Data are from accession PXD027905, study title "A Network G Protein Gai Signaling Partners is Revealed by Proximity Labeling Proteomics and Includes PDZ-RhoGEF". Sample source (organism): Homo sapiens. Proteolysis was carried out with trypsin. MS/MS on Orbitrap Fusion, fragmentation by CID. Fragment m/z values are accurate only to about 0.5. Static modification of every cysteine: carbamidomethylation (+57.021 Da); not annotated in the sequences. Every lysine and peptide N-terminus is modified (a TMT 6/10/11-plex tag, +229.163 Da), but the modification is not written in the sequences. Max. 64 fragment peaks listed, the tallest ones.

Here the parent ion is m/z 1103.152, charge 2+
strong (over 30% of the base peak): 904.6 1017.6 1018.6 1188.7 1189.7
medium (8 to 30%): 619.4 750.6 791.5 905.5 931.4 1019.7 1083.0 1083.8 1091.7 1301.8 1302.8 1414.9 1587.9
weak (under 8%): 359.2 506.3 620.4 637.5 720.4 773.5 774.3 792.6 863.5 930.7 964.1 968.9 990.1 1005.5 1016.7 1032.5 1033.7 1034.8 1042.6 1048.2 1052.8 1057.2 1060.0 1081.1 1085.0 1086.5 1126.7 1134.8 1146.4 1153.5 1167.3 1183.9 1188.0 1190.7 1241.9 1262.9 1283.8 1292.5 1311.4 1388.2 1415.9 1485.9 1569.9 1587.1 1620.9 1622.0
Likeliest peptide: EFITALIPEVILCTK
Reliability: 0.99
Other contenders: nothing close
Mods: only the fixed ones
Explained intensity: 70%
Protein match: RRP12-like protein (RRP12, Q5JTH9)
Residues: 853-867
Residues whose order the peaks leave open: E9-V10, C13-K15
Fragment assignments:
y8: 1188.7
b7: 1017.6
y8 13C: 1189.7
b6: 904.6
b7 13C: 1018.6
b6 13C: 905.5
b5: 791.5
y9: 1301.8
y9 13C: 1302.8
y10: 1414.9
y4: 750.6
y7: 1091.7
b3: 619.4
b2: 506.3
b5-H2O: 773.5
b4: 720.4
y12: 1587.1
b5 13C: 792.6
y11: 1485.9
y10 13C: 1415.9
y9-H2O: 1283.8
y3: 637.5
b1: 359.2
y5: 863.5
y12-NH3: 1569.9